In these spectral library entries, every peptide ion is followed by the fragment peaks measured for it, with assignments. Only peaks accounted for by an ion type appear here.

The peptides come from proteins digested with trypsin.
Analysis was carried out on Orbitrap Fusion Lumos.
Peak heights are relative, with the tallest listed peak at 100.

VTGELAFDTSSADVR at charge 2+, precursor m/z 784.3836
102.054:2% immonium E
120.081:3% immonium F
141.066:1% internal-TG-H2O
157.133:2% internal-LA-CO
159.076:9% internal-TG
173.128:18% a2
175.119:11% y1
183.113:4% b2-H2O
185.128:5% internal-LA
187.071:9% internal-GE
191.117:1% internal-AF-CO
201.123:21% b2
215.138:2% internal-EL-CO
219.112:1% internal-AF
240.134:16% b3-H2O
243.133:7% internal-EL
257.160:2% y2-NH3
258.144:3% b3
270.108:3% internal-TGE-H2O
274.187:86% y2
288.118:35% internal-TGE
300.155:19% internal-GEL
369.175:5% b4-H2O
371.190:6% internal-GELA
387.187:18% b4
389.214:3% y3
401.202:19% internal-TGEL
460.251:2% y4
482.263:3% b5-H2O
500.273:3% b5
530.256:1% y5-NH3
543.313:2% a6
547.283:6% y5
553.297:2% b6-H2O
571.310:2% b6
634.314:14% y6
717.353:4% y7-H2O
735.362:55% y7
832.373:5% y8-H2O
850.387:57% y8
979.443:5% y9-H2O
997.456:100% y9
1068.493:97% y10
1163.569:1% y11-H2O
1181.578:41% y11
1310.621:3% y12
1367.639:23% y13
1468.698:2% y14
Estimated confidence: 99%

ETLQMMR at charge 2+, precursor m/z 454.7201
101.071:9% immonium Q
102.055:7% a1
104.052:3% immonium M
112.086:3% immonium R-NH3
158.093:5% y1-NH3
175.119:46% y1
203.103:13% a2
213.086:17% b2-H2O
231.097:8% b2
242.149:15% internal-LQ
289.132:14% y2-NH3
306.159:27% y2
326.171:8% b3-H2O
339.674:5% y5^2+
343.196:9% internal-TLQ
373.193:4% internal-LQM
420.169:4% y3-NH3
437.199:89% y3
547.247:25% y4-H2O
548.232:61% y4-NH3
565.257:100% y4
661.316:6% y5-NH3
678.340:71% y5
779.387:8% y6
Estimated confidence: 99%

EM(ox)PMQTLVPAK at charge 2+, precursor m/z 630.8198
101.071:2% immonium Q
102.054:5% a1
129.101:8% y1-H2O
130.086:5% y1-NH3
147.113:15% y1
169.097:5% internal-PA
200.141:2% y2-H2O
201.105:13% internal-PM-CO
213.087:22% b2-CH4SO
218.150:11% y2
229.099:12% internal-PM
230.112:4% internal-QT
259.074:32% b2-H2O
277.085:27% b2
297.191:3% y3-H2O
315.202:100% y3
343.197:4% internal-QTL
356.127:10% b3-H2O
357.158:31% internal-PMQ
414.270:18% y4
458.205:11% internal-PMQT
484.269:5% y9-NH3^2+
487.167:4% b4-H2O
505.178:3% b4
527.352:6% y5
571.290:34% internal-PMQTL
628.399:15% y6
670.357:30% internal-PMQTLV
716.273:4% b6-H2O
739.431:7% y7-NH3
756.460:20% y7
887.504:11% y8
967.529:2% y9-NH3
984.553:82% y9
Estimated confidence: 99%

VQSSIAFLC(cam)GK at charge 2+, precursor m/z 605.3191
101.071:2% immonium Q
120.081:4% immonium F
129.102:3% y1-H2O
133.043:2% immonium C(cam)
147.113:3% y1
173.128:1% internal-SI-CO
183.112:3% internal-SI-H2O
186.123:1% y2-H2O
188.103:1% internal-QS-CO
191.117:1% internal-AF-CO
198.087:2% internal-QS-H2O
200.139:4% a2
201.123:2% internal-SI
204.134:10% y2
211.107:28% b2-NH3
216.097:5% internal-QS
219.113:3% internal-AF
228.134:46% b2
270.144:6% internal-SSI-H2O
272.159:2% internal-SIA
274.120:2% internal-LC(cam)
288.155:3% internal-SSI
297.156:3% b3-H2O
298.140:2% b3-NH3
315.165:8% b3
332.196:6% internal-IAF
346.154:3% y3-H2O
359.192:9% internal-SSIA
364.164:57% y3
384.186:6% b4-H2O
421.191:3% internal-FLC(cam)
477.249:38% y4
492.227:1% internal-AFLC(cam)
497.270:1% b5-H2O
546.778:11% y10-H2O^2+
624.316:35% y5
695.353:56% y6
808.437:18% y7
895.469:24% y8
964.494:5% y9-H2O
982.500:100% y9
1093.532:13% y10-NH3
1110.550:2% y10
Estimated confidence: 99%

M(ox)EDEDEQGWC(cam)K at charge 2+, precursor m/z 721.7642
102.054:11% immonium E
129.102:23% y1-H2O
130.086:12% y1-NH3
133.042:13% immonium C(cam)
147.112:25% y1
159.090:14% immonium W
213.086:12% b2-CH4SO
245.075:22% internal-ED
249.089:45% a2
259.073:30% b2-H2O
277.083:29% b2
307.142:100% y2
328.112:21% b3-CH4SO
392.111:22% b3
493.220:29% y3
550.243:89% y4
661.274:25% y5-NH3
678.309:30% y5
689.761:17% precursor-CH4SO^2+
789.341:13% y6-H2O
807.341:31% y6
922.369:33% y7
1166.438:53% y9
Estimated confidence: 99%

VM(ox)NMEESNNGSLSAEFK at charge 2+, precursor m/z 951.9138
129.102:16% y1-H2O
130.085:8% y1-NH3
147.112:27% y1
183.112:18% b2-CH4SO
247.110:92% b2
288.118:10% internal-SAE
294.180:62% y2
297.154:16% b3-CH4SO
361.153:100% b3
375.133:15% internal-NME
393.125:20% internal-M(ox)NM
405.213:34% y3-H2O
423.223:19% y3
492.192:28% b4
494.261:41% y4
581.295:99% y5
694.372:28% y6
781.402:19% y7
838.425:49% y8
1066.507:20% y10
1136.526:11% y11-NH3
1153.542:63% y11
1264.583:14% y12-H2O
1282.582:55% y12
1393.604:13% y13-H2O
1394.620:19% y13-NH3
1411.638:36% y13
Estimated confidence: 99%